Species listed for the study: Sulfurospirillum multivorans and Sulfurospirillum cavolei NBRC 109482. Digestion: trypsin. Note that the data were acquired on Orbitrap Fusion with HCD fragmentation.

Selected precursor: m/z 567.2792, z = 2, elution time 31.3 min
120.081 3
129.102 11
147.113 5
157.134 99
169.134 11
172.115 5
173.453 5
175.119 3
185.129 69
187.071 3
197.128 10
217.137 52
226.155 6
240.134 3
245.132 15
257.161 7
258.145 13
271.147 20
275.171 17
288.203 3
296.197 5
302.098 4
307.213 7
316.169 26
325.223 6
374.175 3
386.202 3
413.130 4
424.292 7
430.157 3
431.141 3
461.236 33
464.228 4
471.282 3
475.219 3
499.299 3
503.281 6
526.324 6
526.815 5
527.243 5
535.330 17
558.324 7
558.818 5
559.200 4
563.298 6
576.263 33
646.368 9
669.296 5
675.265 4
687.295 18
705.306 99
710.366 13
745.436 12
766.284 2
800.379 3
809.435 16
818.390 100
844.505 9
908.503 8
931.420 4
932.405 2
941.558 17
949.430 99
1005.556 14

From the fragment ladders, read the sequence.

In neutral form, the 2+ precursor at m/z 567.2792 has a mass of 1132.544 Da.

Take water plus a proton (19.018) as the start and read the y series from the C-terminus:
y1 147.113: +128.095 = K
y2 275.171: +128.058 = Q
y ion 461.236: +186.065 = tentatively W, or A + D, or E + G, order unknown
y ion 576.263: +115.027 = D
y ion 705.306: +129.043 = E
y ion 818.390: +113.084 = L/I
y ion 949.430: +131.040 = M
Step from the last y ion to MH+: 184.12 = tentatively A + L/I, order unknown

b ions, from the N-terminus, starting at a proton (1.007):
b2 185.129: +184.122 = tentatively A + L/I, order unknown
b3 316.169: +131.040 = M

Putting the steps together: [184.122]MLED[186.065]QK. This is not a full sequence. L is written for L/I.

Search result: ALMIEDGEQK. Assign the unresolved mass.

Gap 184.122 -> AL (184.121)
Gap 186.065 -> GE (186.064)
Peptide mass: 1132.543 Da (calculated).

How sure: high, 99%
Assignments:
m/z 147.113: y1 +K
m/z 275.171: y2 +Q
m/z 461.236: y4 +GE
m/z 576.263: y5 +D
m/z 705.306: y6 +E
m/z 818.390: y7 +I
m/z 949.430: y8 +M
m/z 475.219: y8^2+
m/z 185.129: b2 +AL
m/z 316.169: b3 +M
m/z 129.102: y1-H2O
m/z 257.161: y2-H2O
m/z 258.145: y2-NH3
m/z 386.202: y3-H2O
m/z 687.295: y6-H2O
m/z 800.379: y7-H2O
m/z 931.420: y8-H2O
m/z 932.405: y8-NH3
m/z 157.134: a2
m/z 187.071: internal-GE
m/z 217.137: internal-LM-CO
m/z 245.132: internal-LM
m/z 302.098: internal-EDG
m/z 374.175: internal-MIE
m/z 430.157: internal-DGEQ
m/z 431.141: internal-EDGE
Another precursor seems to contribute: KPVVFVAAM[Oxidation]R (2+), giving y1 175.119, b2 226.155, b3 325.223, b4 424.292, y4 464.228, y5 563.298, y6 710.366, y7 809.435, y8 908.503, y9 1005.556